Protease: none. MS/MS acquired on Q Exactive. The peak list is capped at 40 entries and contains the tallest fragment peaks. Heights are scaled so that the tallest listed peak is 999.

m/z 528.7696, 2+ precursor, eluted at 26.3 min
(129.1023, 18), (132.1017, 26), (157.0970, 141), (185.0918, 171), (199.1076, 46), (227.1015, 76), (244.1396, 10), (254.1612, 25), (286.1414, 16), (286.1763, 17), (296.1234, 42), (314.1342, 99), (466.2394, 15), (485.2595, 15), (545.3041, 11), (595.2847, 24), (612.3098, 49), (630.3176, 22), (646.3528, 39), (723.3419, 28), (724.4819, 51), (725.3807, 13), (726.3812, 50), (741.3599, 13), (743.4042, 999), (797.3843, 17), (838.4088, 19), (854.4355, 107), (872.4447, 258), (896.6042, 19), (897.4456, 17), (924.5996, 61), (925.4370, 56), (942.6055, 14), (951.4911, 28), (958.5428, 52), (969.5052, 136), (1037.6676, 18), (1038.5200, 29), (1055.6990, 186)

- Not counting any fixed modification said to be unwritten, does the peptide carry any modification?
  No, there is none to report.

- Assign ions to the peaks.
  y1 = 132.1017, a2 = 157.0970, b2 = 185.0918, internal PT = 199.1076, internal PE = 227.1015, a3 = 286.1414, b3-H2O = 296.1234, b3 = 314.1342, y4 = 545.3041, internal PTREQ = 612.3098, y5 = 646.3528, y6-NH3 = 726.3812, y6 = 743.4042, b7 = 797.3843, y7-H2O = 854.4355, y7 = 872.4447, a8 = 897.4456, b8 = 925.4370, y8-H2O = 951.4911, y8 = 969.5052

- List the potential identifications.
    SPEPTREQL, 99%

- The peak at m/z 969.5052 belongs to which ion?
  m/z 969.5052 is identified as y8, representing the last 8 residues (PEPTREQL), charge 1+.

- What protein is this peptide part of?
  Peptidyl-prolyl cis-trans isomerase-like 4 (PPIL4, Q8WUA2), residues 178 to 186.

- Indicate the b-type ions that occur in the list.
  b2, b3, b7 and b8.

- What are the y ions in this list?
  y1, y4, y5, y6, y7 and y8.